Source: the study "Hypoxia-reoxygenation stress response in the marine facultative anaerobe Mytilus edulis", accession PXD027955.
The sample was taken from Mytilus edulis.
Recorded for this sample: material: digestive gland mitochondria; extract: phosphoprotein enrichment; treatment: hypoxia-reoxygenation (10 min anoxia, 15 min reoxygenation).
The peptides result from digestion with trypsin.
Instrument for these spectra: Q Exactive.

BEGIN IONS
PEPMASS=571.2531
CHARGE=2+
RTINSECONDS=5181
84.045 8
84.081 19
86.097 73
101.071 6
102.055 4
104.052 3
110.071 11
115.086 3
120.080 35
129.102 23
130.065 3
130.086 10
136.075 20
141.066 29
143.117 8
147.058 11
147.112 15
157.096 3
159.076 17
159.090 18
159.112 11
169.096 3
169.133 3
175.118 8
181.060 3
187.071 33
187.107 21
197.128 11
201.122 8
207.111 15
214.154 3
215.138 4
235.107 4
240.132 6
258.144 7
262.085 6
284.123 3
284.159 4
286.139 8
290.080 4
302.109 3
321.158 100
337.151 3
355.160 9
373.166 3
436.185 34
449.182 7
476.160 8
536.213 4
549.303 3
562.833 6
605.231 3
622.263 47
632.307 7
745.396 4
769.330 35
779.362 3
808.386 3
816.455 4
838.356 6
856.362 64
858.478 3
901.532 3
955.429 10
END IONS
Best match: ADVSFWDC(pam)K, 0.90
Modifications: propionamide on C8
Molecular formula: C51H72N12O16S
Precursor mass error: +0.6 ppm
Bonds covered: 7 of 8
Protein match: ATPeF0F (MEDL_62104, A0A8S3V6D8)
Residues: 120-128
Precursor neutral mass: 1140.492 Da
Annotated peaks: 147.112 (y1), 321.158 (y2), 436.185 (y3), 622.263 (y4), 769.330 (y5), 856.362 (y6), 955.429 (y7), 187.071 (b2), 286.139 (b3), 373.166 (b4), 129.102 (y1-H2O), 130.086 (y1-NH3), 605.231 (y4-NH3), 838.356 (y6-H2O), 355.160 (b4-H2O), 159.076 (a2), 258.144 (a3), 159.112 (internal-VS-CO), 169.096 (internal-VS-H2O), 187.107 (internal-VS), 207.111 (internal-SF-CO), 235.107 (internal-SF), 262.085 (internal-DC(pam)-CO), 290.080 (internal-DC(pam)), 449.182 (internal-FWD), 476.160 (internal-WDC(pam)), 536.213 (internal-SFWD), 84.081 (K-NH3 immonium), 120.080 (F immonium), 159.090 (W immonium)